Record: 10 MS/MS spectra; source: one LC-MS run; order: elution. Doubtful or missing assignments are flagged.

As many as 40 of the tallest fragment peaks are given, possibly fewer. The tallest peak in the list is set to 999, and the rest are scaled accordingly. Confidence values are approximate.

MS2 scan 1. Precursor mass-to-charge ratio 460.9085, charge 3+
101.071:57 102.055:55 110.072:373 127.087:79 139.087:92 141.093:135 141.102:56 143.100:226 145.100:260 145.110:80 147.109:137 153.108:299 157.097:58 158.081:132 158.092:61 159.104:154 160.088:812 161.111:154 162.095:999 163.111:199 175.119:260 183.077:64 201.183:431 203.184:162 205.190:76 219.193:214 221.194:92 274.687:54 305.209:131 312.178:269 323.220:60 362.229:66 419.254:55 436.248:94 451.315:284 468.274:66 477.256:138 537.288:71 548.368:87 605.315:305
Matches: none found

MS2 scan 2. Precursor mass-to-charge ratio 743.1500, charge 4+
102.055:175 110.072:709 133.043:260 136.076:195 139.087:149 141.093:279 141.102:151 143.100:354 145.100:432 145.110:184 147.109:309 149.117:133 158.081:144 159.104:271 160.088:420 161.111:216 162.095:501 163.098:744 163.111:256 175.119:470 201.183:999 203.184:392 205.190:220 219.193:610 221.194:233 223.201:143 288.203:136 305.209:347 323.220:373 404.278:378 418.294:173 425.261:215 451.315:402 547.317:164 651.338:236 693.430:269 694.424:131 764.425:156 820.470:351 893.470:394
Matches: unknown

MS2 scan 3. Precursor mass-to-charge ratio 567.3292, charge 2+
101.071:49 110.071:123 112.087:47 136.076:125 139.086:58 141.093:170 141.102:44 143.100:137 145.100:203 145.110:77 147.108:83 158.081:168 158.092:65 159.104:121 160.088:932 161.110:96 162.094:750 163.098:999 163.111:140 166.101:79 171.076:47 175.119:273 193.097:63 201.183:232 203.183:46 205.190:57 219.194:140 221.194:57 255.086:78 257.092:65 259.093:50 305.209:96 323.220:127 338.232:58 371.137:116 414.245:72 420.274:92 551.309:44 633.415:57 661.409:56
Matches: no peptide assigned

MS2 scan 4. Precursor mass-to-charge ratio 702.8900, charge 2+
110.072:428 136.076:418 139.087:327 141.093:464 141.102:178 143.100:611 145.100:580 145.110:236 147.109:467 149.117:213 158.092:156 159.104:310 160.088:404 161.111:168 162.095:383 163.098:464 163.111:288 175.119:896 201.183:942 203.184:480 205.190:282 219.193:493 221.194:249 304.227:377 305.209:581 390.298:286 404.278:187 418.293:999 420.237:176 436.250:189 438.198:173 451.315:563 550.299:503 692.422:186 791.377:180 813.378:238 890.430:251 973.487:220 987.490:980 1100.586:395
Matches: {"[iTRAQ8plex]-LPPQDFLDR": 0.75, "anything else": 0.25}
Ion assignments: 418.293: b1 | 987.490: y8 | 175.119: y1 | 550.299: y4 | 390.298: a1 | 890.430: y7 | 438.198: int PPQD | 158.092: y1-NH3

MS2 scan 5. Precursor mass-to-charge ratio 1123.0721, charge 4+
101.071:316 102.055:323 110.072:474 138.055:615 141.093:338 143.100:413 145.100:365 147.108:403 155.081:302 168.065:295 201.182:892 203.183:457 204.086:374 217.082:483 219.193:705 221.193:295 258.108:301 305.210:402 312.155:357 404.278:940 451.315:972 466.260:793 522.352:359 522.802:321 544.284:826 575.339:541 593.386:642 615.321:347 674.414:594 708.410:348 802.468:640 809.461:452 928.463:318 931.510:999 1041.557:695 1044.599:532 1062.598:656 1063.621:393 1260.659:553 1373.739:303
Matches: {"[iTRAQ8plex]-EIASPELSLEDEIDNSDNLRPVVIDGSNVAM[Oxidation]SHGNK[iTRAQ8plex]": 0.60, "anything else": 0.40}
Ion assignments: 931.510: b6 | 451.315: y1 | 802.468: b5 | 1260.659: y9-NH3 | 1044.599: b7 | 110.072: Imm-H | 102.055: Imm-E | 1373.739: b10

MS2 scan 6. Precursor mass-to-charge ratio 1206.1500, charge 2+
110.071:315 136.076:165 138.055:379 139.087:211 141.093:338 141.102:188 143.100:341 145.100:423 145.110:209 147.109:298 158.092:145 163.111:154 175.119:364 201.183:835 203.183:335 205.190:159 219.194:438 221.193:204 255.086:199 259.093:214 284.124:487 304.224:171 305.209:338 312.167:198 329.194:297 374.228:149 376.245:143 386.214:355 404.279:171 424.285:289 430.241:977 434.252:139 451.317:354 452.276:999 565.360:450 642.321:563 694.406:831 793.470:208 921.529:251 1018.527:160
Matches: unidentified

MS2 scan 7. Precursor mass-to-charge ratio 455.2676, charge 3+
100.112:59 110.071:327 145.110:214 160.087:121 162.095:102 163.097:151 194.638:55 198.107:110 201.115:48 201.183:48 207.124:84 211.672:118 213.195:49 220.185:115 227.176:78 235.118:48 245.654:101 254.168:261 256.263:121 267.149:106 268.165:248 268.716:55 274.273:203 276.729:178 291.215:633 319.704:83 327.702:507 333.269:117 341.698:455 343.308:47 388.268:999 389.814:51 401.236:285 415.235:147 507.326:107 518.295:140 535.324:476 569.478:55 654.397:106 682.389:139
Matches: unidentified

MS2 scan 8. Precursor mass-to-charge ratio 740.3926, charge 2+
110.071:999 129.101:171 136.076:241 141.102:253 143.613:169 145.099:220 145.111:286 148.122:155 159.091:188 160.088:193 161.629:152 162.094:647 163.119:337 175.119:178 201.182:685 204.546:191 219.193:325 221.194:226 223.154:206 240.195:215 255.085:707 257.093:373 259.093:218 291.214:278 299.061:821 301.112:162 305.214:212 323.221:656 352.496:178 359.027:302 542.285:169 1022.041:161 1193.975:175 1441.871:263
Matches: unknown

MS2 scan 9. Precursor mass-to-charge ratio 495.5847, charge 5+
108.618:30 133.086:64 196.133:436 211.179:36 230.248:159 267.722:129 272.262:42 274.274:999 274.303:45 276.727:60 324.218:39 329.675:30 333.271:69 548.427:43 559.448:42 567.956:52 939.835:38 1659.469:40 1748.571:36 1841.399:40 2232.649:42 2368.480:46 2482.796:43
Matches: no peptide assigned

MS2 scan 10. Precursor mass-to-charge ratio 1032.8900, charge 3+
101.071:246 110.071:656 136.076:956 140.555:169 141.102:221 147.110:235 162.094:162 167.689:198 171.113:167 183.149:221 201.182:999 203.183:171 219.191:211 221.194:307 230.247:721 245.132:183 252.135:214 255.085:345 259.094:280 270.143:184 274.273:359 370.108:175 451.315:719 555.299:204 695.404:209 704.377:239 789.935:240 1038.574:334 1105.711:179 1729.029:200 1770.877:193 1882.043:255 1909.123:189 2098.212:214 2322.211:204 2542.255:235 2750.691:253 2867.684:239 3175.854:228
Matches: no reliable match

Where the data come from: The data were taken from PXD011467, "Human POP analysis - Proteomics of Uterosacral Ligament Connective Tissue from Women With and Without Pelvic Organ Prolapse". Organism: Homo sapiens. The study looks for proteins that differ in uterosacral ligament connective tissue between women with pelvic organ prolapse and control women. Tissue from four prolapse patients and four controls was labelled with iTRAQ, and the labelled samples were pooled and analysed together; candidates were checked by western blot. Enzymatic digestion was performed using trypsin. Recorded on Q Exactive.